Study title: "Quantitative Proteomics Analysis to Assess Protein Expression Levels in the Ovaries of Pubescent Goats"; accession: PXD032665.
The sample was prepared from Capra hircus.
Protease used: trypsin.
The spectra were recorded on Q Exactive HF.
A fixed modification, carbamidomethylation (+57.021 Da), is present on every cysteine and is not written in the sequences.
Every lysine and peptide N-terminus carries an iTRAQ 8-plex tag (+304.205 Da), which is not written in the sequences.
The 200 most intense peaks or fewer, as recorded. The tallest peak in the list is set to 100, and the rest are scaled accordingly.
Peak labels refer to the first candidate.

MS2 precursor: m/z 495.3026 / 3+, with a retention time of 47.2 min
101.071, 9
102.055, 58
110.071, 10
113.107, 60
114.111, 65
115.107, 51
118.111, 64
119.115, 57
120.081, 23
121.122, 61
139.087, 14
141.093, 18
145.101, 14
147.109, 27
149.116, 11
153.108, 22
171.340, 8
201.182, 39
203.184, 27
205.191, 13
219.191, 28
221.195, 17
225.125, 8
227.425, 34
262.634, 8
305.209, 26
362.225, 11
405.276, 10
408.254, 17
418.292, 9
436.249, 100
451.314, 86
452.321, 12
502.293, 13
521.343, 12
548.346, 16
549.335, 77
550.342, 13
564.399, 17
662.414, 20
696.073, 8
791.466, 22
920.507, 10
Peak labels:
ion	m/z
Imm-E	102.055
reporter ion	113.107
reporter ion	114.111
reporter ion	115.107
reporter ion	118.111
reporter ion	119.115
reporter ion	121.122
tag ion	305.209
a(1)+	408.254
b(1)+	436.249
y(1)+	451.314
y(1)+ iso1	452.321
a(2)+	521.343
b(2)+	549.335
b(2)+ iso1	550.342
y(2)+	564.399
b(3)+	662.414
b(4)+	791.466
b(5)+	920.507
First choice: MLLEEIK, probability 90% or MILEEIK, probability 10%
PTMs: only the fixed ones; Error: -5.5 ppm; Measured neutral mass: 1482.886 Da; Stretches of unproven order: none